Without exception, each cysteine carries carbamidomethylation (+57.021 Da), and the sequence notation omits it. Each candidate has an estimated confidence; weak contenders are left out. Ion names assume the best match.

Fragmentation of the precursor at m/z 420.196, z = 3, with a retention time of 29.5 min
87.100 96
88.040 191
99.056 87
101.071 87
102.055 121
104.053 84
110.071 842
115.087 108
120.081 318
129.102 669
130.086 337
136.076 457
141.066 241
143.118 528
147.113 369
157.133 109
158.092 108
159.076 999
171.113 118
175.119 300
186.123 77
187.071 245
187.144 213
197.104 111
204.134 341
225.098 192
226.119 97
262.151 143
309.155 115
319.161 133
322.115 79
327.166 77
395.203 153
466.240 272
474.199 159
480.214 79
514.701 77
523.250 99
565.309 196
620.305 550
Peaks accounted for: 147.113 -> y_1 +K, 319.161 -> y_3 +GD, 523.250 -> y_5 +GF, 620.305 -> y_6 +P, 480.214 -> y_9^2 +DSH, 187.071 -> b_2 +DA, 129.102 -> y_1-H2O, 130.086 -> y_1-NH3, 88.040 -> a_1, 159.076 -> a_2, 197.104 -> int(SH-CO), 225.098 -> int(SH), 474.199 -> int(PGFGD), 110.071 -> imm(H), 120.081 -> imm(F)
Candidates:
- DALDSHPGFGDK: 98%
PTMs: none; Molecular formula: C54H79N15O20; Calculated mass: 1257.5626 Da; Matched intensity: 55%; Backbone bonds with an ion: 6 of 11; Taxon: Phaeocystis antarctica; Observed mass: 1257.566 Da; Order not shown by the fragments: D1-A2, D4-H6, G8-F9, G10-D11

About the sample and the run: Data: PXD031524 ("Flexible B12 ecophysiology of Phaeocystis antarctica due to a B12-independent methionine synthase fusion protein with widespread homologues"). Sample: Phaeocystis antarctica. Proteolysis was carried out with trypsin. Spectra were acquired on Q Exactive.